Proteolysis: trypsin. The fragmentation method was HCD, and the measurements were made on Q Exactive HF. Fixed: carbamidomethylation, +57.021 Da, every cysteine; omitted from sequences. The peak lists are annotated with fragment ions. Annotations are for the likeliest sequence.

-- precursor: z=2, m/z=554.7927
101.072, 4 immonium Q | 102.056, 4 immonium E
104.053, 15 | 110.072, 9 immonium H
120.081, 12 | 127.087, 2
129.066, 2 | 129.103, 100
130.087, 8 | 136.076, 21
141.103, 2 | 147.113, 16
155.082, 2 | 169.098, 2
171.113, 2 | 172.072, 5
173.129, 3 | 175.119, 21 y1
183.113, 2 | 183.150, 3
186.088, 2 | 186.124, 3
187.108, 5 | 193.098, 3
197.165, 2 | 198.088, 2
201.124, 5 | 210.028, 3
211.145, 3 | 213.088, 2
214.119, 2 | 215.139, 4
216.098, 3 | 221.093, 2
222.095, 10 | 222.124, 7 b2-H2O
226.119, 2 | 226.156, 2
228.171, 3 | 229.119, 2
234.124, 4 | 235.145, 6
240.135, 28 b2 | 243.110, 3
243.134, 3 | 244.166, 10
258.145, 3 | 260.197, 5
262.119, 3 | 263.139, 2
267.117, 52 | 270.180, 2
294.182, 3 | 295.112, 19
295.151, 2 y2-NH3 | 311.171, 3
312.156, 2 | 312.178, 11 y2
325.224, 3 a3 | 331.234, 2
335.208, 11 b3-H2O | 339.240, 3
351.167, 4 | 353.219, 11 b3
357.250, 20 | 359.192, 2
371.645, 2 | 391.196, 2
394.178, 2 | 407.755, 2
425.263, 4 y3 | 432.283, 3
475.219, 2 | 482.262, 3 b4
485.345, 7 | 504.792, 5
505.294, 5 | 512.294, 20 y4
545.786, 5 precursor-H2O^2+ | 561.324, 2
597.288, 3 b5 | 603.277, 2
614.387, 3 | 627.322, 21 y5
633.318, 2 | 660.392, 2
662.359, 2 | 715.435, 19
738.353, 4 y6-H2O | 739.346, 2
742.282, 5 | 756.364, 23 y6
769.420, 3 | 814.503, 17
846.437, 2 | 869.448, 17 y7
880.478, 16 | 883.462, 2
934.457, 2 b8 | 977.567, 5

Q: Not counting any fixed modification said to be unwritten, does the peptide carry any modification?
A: Yes, the peptide carries cyclisation to pyroglutamate on the N-terminus.

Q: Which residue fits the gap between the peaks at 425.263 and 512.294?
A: Observed 87.031, residue mass 87.032, matched to serine (S).

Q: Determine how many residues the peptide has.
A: Residue count: 9.

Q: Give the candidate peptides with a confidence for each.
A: (pyro)-QKLEDSIHR
Assignment confidence: 99%
Looks chimeric with: MYVTEKPLK (2+), giving y1 147.113, y2 260.197, b2 295.112, y3 357.250, b3 394.178, y4 485.345, y5 614.387, y6 715.435, y7 814.503, y8 977.567